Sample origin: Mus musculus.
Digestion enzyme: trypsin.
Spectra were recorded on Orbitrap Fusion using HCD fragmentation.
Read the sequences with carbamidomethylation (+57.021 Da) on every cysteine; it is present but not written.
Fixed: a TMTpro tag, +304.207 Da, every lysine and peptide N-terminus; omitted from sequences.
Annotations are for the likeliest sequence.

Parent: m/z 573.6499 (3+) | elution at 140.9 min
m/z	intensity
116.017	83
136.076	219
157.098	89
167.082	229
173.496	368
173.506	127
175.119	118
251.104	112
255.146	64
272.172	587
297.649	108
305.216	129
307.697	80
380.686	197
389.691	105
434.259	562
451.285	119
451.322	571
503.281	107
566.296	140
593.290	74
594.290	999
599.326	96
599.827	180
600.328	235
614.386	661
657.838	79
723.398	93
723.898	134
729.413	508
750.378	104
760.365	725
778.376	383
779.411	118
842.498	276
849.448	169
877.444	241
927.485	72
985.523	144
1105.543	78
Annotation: immonium Y 136.076, cleaved tag 305.216, y2++ 307.697, b1+ 434.259, y1+ 451.322, a2+ 566.296, b2+ 594.290, y2+ 614.386, y3+ 729.413, a4+ 750.378, b4-H2O+ 760.365, b4+ 778.376, y4+ 842.498, a5+ 849.448, b5+ 877.444
Top hit: ECPSVLDYK, firm
Modified residues: only the fixed ones | Monoisotopic mass: 1717.9206 Da | Share of listed intensity explained: 61% | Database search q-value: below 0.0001 | From protein: Phosphoserine aminotransferase (Psat1, Q99K85) | Residues: 223-231 | Species: Mus musculus | Neutral mass: 1717.928 Da | Residues the ladder does not order: P3-S4